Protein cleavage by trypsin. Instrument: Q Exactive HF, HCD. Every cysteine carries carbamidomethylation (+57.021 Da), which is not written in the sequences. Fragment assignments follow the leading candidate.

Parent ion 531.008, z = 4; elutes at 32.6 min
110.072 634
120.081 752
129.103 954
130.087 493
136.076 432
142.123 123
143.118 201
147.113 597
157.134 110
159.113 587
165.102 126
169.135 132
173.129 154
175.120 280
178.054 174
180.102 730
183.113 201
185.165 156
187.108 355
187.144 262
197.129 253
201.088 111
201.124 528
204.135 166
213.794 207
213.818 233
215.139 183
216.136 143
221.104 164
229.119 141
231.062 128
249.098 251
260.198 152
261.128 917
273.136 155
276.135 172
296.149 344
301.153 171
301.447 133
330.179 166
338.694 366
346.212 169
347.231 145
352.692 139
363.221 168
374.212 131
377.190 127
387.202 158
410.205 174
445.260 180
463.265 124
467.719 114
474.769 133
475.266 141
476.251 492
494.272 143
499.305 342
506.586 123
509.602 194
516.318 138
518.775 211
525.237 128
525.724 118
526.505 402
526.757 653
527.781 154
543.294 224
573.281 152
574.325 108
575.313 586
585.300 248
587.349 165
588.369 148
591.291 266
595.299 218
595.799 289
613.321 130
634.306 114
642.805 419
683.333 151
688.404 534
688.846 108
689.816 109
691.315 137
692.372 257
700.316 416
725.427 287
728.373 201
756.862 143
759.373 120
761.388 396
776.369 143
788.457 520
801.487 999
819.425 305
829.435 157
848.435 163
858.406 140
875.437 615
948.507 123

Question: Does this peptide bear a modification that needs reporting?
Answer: No, none to report.

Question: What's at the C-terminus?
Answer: Lysine, K.

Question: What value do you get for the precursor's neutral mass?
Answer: In daltons, 2120.003, from (m/z − 1.00728) × 4.

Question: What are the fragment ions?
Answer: [(147.113, "y(1) +K"), (260.198, "y(2) +L"), (347.231, "y(3) +S"), (588.369, "y(5) +QL"), (725.427, "y(6) +H"), (363.221, "y(6) 2+"), (463.265, "y(8) 2+ +AE"), (527.781, "y(9) 2+ +E"), (585.300, "y(10) 2+ +D"), (642.805, "y(11) 2+ +D"), (700.316, "y(12) 2+ +D"), (756.862, "y(13) 2+ +L"), (494.272, "b(4)"), (129.103, "y(1)-H2O"), (130.087, "y(1)-NH3"), (518.775, "y(9)-H2O 2+"), (691.315, "y(12)-H2O 2+"), (249.098, "b(2)-H2O"), (377.190, "b(3)-H2O"), (591.291, "b(5)-H2O"), (296.149, "b(5)-H2O 2+"), (352.692, "b(6)-H2O 2+"), (410.205, "b(7)-H2O 2+"), (467.719, "b(8)-H2O 2+"), (525.237, "b(9)-H2O 2+"), (525.724, "b(9)-NH3 2+"), (526.505, "p-H2O 4+"), (526.757, "p-NH3 4+"), (110.072, "Imm-H")]

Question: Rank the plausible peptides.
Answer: EHKVDLDDDEAEHQLSLK
Match confidence: high
Probably co-isolated: LM(+15.99)LTAAVAAGK (2+, m/z 531.30): y(2) 204.135, b(2) 261.128, b(3) 374.212, y(6) 516.318, y(7) 587.349, y(8) 688.404, y(9) 801.487